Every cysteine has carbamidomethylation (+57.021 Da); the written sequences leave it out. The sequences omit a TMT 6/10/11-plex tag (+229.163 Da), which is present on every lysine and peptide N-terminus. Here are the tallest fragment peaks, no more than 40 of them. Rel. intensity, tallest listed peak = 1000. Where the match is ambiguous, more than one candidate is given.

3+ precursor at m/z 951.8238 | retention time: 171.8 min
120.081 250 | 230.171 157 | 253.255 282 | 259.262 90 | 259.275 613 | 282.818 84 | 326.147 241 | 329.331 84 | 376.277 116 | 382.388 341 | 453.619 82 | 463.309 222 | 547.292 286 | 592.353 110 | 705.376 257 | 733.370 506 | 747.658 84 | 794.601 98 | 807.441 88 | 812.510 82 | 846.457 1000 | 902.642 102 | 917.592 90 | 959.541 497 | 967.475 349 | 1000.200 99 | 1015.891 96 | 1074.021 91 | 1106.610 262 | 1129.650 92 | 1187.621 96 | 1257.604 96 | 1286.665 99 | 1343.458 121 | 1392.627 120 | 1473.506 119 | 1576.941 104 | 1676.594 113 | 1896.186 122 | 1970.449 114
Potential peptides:
1) ETSWLLFPGGNLENVCQSESK (firm, 99%)
Molecular formula: C120[13C]8H199N29[15N]2O40S | Theoretical neutral mass: 2852.4420 Da | Precursor error: +2.6 ppm | Explained intensity: 55% | Order not fixed by the main ion series: E1-S3, P8-V15, Q17-S18
Marked peaks: y1 376.277, y2 463.309, y3 592.353, y5 807.441, y6 967.475, b3 547.292, b4 733.370, b5 846.457, b6 959.541, b7 1106.610, a4 705.376, internal PGGN 326.147, imm(F) 120.081, tag ion 230.171

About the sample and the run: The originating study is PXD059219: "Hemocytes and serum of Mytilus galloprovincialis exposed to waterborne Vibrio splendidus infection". organism=Mytilus galloprovincialis. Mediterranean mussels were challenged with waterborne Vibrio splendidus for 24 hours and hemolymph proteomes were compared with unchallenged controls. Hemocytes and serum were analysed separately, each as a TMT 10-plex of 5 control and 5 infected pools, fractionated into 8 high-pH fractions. Conditions of this sample: run type: fraction series; material: hemocytes; tmt mix: 5 control and 5 Vibrio splendidus infected pools; fraction: high pH fraction 6. For digestion, trypsin was used. Spectrometer: LTQ Orbitrap Elite.